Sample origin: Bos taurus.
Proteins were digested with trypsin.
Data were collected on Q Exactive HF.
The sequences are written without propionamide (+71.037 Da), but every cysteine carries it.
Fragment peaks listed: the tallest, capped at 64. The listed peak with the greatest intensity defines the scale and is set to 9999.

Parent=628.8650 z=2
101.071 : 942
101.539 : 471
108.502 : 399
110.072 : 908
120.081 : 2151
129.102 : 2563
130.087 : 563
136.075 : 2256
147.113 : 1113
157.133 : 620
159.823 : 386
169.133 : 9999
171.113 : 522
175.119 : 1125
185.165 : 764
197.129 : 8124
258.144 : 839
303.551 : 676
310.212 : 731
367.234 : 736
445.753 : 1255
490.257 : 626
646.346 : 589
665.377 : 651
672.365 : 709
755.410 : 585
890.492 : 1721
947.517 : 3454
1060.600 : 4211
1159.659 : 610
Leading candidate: PVIGPQYLLEK 99%
Molecular formula: C60H97N13O16; Theoretical neutral mass: 1255.7176 Da; Mass error: -1.7 ppm; Explained intensity: 81%; Backbone bonds with an ion: 7 of 10; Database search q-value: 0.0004; Species: Bos taurus; Measured neutral mass: 1255.715 Da
What each peak is:
- y1, 147.113
- y5, 665.377
- y7, 890.492
- y7²⁺, 445.753
- y8, 947.517
- y9, 1060.600
- y10, 1159.659
- b2, 197.129
- b3, 310.212
- b4, 367.234
- b7, 755.410
- y1-H2O, 129.102
- y1-NH3, 130.087
- y2-H2O, 258.144
- a2, 169.133
- IG internal, 171.113
- Q immonium, 101.071
- Y immonium, 136.075